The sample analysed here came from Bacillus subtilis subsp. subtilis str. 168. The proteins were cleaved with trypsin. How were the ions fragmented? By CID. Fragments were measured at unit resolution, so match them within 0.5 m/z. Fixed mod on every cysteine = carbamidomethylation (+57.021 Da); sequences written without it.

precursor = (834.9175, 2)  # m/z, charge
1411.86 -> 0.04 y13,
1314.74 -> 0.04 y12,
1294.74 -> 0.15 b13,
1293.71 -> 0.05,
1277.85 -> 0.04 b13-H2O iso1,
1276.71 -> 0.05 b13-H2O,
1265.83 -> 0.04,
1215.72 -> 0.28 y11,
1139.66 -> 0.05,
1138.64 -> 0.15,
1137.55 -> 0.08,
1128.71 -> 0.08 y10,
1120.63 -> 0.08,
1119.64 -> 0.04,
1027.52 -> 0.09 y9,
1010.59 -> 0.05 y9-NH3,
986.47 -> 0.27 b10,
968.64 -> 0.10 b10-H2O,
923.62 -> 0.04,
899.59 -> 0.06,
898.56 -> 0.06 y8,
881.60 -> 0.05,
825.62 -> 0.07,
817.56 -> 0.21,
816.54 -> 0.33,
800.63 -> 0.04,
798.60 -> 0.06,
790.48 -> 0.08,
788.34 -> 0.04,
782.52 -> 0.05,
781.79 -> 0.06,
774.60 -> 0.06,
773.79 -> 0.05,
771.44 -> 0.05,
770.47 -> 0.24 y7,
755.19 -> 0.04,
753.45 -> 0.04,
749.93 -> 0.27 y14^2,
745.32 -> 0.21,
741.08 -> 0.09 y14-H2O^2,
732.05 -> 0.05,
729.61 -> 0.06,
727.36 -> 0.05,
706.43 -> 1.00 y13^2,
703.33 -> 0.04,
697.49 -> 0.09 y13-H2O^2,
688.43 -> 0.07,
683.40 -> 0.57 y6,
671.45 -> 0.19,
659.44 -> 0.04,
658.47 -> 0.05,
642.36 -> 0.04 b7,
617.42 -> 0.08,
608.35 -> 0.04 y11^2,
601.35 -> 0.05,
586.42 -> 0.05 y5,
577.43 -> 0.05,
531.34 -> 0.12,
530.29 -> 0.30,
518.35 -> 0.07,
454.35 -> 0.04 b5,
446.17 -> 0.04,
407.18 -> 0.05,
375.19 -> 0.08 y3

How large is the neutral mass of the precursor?
First m/z − 1.00728, then × 2: 1667.820 Da.

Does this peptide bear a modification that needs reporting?
No reportable modification.

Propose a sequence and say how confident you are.
  GLSPVSTEQSPPNPMK	99%

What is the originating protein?
Flagellum-specific ATP synthase (fliI, P23445), residues 119 to 134.

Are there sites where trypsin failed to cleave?
There are none.

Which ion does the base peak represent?
m/z 706.43, ion y13^2, the last 13 residues (PVSTEQSPPNPMK), charge 2+.